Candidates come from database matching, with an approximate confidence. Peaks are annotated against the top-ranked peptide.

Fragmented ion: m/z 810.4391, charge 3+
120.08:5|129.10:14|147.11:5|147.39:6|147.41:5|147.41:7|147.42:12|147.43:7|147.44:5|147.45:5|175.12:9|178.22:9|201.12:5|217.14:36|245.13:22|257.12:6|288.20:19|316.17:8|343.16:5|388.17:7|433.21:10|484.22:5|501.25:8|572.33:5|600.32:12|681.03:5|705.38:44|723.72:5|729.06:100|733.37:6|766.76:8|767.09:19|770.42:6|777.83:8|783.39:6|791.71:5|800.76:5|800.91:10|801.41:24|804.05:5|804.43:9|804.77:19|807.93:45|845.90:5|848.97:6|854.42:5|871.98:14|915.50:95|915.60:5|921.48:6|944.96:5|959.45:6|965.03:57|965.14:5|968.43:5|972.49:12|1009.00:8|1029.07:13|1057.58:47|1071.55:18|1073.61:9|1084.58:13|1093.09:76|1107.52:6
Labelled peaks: {"y1+ +R": 175.12, "y2+ +L": 288.20, "y6+": 733.37, "y14++": 807.93, "y15++ +K": 871.98, "y16++ +S": 915.50, "y17++ +V": 965.03, "y18++ +Q": 1029.07, "y19++ +G": 1057.58, "y19+++": 705.38, "y20++ +A": 1093.09, "y20+++": 729.06, "y21+++ +I": 766.76, "b2+ +MI": 245.13, "b3+ +A": 316.17, "b5+ +GQ": 501.25, "b6+ +V": 600.32, "b16++": 848.97, "b20++": 1071.55, "y20-NH3++": 1084.58, "b5-NH3+": 484.22, "a2+": 217.14, "precursor-H2O+++": 804.43, "precursor-NH3+++": 804.77, "internal LS": 201.12, "internal AGQ": 257.12, "y21+++ isotope": 767.09}
Potential peptides: {"MIAGQVSKPLLSVRSEMNAELR": "90%"}
Molecular formula: C103H181N31O32S2
Measured neutral mass: 2428.295 Da
Residues the ladder does not order: P9-E16, M17-E20

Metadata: Conditions of this sample: run type: standard. Fragmentation type: HCD. Source: synthetic peptides.